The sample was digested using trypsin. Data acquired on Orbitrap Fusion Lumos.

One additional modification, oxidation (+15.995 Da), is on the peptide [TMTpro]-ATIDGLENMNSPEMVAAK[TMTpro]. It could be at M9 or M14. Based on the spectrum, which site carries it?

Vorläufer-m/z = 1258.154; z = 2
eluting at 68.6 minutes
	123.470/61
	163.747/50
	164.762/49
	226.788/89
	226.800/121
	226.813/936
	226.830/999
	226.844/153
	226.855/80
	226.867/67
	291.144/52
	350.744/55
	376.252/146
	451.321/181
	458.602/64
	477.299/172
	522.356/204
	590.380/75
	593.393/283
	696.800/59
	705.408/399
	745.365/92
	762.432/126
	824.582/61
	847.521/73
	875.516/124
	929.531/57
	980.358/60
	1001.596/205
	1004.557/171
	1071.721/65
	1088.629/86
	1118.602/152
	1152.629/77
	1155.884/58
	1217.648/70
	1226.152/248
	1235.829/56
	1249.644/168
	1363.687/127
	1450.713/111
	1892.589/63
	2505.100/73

[TMTpro]-ATIDGLENMNSPEM[Oxidation]VAAK[TMTpro], modified at M14. y8 at 1152.629, b10 at 1363.687 and b11 at 1450.713 can be matched with the modification on M14, but not with it on M9.

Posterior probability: 99%
What each peak is: {"y1": 451.321, "y2": 522.356, "y3": 593.393, "y8": 1152.629, "b1": 376.252, "b2": 477.299, "b3": 590.380, "b4": 705.408, "b5": 762.432, "b6": 875.516, "b7": 1004.557, "b8": 1118.602, "b9": 1249.644, "b10": 1363.687, "b11": 1450.713, "y7-CH4SO": 1001.596, "y8-CH4SO": 1088.629, "a6": 847.521, "precursor-CH4SO++": 1226.152}